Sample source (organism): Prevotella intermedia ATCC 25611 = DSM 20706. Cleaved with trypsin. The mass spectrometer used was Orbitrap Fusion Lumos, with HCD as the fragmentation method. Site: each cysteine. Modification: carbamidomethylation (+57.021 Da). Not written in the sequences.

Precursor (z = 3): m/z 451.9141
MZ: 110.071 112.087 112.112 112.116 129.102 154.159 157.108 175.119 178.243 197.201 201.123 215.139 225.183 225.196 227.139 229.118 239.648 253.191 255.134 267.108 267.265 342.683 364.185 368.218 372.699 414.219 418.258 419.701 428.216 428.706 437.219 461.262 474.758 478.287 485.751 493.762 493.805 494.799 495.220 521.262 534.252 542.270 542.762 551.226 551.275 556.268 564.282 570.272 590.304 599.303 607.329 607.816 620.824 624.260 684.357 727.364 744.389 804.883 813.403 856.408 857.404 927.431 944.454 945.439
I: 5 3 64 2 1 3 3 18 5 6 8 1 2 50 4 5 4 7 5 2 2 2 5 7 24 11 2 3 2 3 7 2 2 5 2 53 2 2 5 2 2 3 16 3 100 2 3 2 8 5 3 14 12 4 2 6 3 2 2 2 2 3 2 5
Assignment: [Delta:H(2)C(2)]-ILDLEHEFRR, 0.85
PTMs: an acetaldehyde adduct on the N-terminus; Calculated mass: 1352.7201 Da; Precursor error: +0.3 ppm; Cleavages seen: 8 of 9; Precursor neutral mass: 1352.720 Da; Stretches of unproven order: F8-R9
Fragment matches: 110.07 (Imm-H); 112.09 (Imm-R-NH3); 112.11 (a1); 157.11 (y1-H2O); 175.12 (y1); 201.12 (internal LD-CO); 225.20 (a2); 229.12 (internal LD); 239.65 (y3++); 253.19 (b2); 267.11 (internal EH); 364.19 (y5-NH3++); 368.22 (b3); 372.70 (y5++); 428.22 (y6-H2O++); 428.71 (y6-NH3++); 437.22 (y6++); 461.26 (y3-NH3); 478.29 (y3); 493.76 (y7++); 495.22 (internal DLEH); 542.27 (y8-H2O++); 542.76 (y8-NH3++); 551.28 (y8++); 599.30 (y9-NH3++); 607.33 (y4); 607.82 (y9++); 727.36 (y5-NH3); 744.39 (y5); 856.41 (y6-NH3)